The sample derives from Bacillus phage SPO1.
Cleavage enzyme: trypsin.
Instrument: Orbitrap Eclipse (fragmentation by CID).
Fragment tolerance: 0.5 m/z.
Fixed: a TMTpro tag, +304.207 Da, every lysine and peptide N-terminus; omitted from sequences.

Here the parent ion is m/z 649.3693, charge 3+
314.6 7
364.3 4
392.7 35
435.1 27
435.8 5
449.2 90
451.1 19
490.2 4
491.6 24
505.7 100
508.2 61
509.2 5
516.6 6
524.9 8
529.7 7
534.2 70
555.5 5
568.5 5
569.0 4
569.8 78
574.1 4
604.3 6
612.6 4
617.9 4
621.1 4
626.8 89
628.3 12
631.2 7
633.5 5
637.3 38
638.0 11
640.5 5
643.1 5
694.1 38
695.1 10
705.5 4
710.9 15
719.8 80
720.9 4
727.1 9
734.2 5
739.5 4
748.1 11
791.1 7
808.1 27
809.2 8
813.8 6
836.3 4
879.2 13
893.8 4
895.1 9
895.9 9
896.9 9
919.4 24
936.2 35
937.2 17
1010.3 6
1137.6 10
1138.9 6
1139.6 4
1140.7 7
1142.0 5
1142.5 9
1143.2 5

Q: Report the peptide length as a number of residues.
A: 14 residues.

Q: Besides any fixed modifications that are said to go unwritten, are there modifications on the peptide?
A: Modifications to report: none.

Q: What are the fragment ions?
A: y(1) (451.1) | y(2) (508.2) | y(3) (637.3) | y(4) (694.1) | y(5) (808.1) | y(6) (879.2) | y(7) (936.2) | b(3) (628.3) | b(3)^2 (314.6) | b(4) (727.1) | b(5)^2 (392.7) | b(6)^2 (449.2) | b(7) (1010.3) | b(7)^2 (505.7) | b(8)^2 (534.2) | b(9)^2 (569.8) | b(10)^2 (626.8) | b(12)^2 (719.8) | b(13)^2 (748.1) | y(2)-18 (490.2) | y(7)-17 (919.4) | b(12)-18^2 (710.9) | y(2) M+1 (509.2) | y(4) M+1 (695.1) | y(5) M+1 (809.2) | y(7) M+1 (937.2)

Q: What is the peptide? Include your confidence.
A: GEHVGLIGANGEGK
Match confidence: 0.99
Alternative assignments: none

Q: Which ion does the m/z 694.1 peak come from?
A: The peak at m/z 694.1 is y(4): the last 4 residues (GEGK), charge 1+.

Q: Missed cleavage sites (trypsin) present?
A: No missed sites.